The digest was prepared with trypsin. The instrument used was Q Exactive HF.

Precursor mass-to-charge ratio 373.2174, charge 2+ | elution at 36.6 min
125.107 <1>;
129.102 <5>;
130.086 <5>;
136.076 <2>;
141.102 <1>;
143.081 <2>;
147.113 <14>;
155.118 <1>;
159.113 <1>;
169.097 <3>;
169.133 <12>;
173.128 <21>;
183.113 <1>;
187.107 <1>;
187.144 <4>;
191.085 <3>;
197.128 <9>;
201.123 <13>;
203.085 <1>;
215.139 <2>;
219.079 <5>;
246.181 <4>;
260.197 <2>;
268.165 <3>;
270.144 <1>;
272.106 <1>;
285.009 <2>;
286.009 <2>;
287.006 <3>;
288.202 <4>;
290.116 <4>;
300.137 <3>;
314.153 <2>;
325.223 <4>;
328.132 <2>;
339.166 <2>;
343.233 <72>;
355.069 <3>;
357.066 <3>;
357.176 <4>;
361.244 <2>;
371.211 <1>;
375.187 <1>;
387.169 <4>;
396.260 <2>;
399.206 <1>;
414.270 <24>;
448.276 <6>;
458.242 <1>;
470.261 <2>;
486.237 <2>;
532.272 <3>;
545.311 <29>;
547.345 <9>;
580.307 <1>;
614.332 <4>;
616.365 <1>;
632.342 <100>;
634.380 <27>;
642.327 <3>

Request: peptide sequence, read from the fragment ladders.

Neutral precursor mass: 744.420 Da, from m/z 373.2174 at charge 2+.

y ions, from the C-terminus, starting at water plus a proton (19.018):
y1 147.113: +128.095 = K
y2 246.181: +99.068 = V
y3 343.233: +97.052 = P
y4 414.270: +71.037 = A
y5 545.311: +131.041 = M
y6 632.342: +87.031 = S
Last y -> MH+ (whole peptide): 113.09 = L/I

The match is ISMAPVK (calculated mass 744.420 Da). The masses do not tell L from I, so that choice is not read from the ladders.

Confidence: firm
Fragment matches: 147.113 [y1] | 246.181 [y2] | 343.233 [y3] | 414.270 [y4] | 545.311 [y5] | 632.342 [y6] | 201.123 [b2] | 129.102 [y1-H2O] | 130.086 [y1-NH3] | 325.223 [y3-H2O] | 396.260 [y4-H2O] | 614.332 [y6-H2O] | 183.113 [b2-H2O] | 314.153 [b3-H2O] | 173.128 [a2] | 141.102 [AP-CO internal] | 169.097 [AP internal] | 169.133 [PV-CO internal] | 191.085 [SM-CO internal] | 197.128 [PV internal] | 203.085 [MA internal] | 219.079 [SM internal] | 268.165 [APV internal] | 272.106 [SMA-H2O internal] | 290.116 [SMA internal] | 300.137 [MAP internal] | 387.169 [SMAP internal] | 399.206 [MAPV internal]